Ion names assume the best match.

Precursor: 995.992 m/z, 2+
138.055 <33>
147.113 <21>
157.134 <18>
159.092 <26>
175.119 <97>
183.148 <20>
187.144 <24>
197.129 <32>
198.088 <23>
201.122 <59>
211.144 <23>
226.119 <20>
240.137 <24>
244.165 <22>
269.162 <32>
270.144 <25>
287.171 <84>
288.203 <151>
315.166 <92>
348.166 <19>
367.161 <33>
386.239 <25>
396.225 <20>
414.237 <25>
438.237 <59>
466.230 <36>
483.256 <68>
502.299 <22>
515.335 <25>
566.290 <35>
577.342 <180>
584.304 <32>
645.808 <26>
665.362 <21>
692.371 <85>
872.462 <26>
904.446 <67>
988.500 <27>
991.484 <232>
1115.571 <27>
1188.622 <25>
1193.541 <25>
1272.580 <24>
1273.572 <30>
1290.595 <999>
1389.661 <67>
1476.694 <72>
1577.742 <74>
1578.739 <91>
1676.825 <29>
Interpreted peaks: y1 +R = 175.12 | y2 +L = 288.20 | y5 +FAA = 577.34 | y6 +D = 692.37 | y8 +PD = 904.45 | y9 +S = 991.48 | y11 +SD = 1193.54 | y12 +P = 1290.60 | y13 +V = 1389.66 | y14 +S = 1476.69 | y15 +T = 1577.74 | y16 +V = 1676.83 | b4 = 315.17 | b5 +V = 414.24 | y12-H2O = 1272.58 | y12-NH3 = 1273.57 | b3-H2O = 198.09 | b5-H2O = 396.23 | b7-H2O = 584.30 | a4 = 287.17 | a5 = 386.24 | VP internal = 197.13 | VT internal = 201.12 | y15 M+1 = 1578.74
Peptide: GTGVVTSVPSDSPDDFAALR (confidence 0.99)
PTMs: none
Molecular formula: C85H135N23O32
Calculated mass: 1989.9643 Da
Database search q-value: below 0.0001
Protein: leucine--tRNA ligase (DPMN_112863, A0A9D4KH66)
Position in protein: 384-403
Observed mass: 1989.969 Da

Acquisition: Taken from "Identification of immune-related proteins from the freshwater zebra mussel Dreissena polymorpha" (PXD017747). Sample: Dreissena polymorpha. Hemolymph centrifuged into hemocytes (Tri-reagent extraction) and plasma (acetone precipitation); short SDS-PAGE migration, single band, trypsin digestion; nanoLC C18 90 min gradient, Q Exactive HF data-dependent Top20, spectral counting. The enzyme used for digestion was trypsin. Spectra from Q Exactive HF.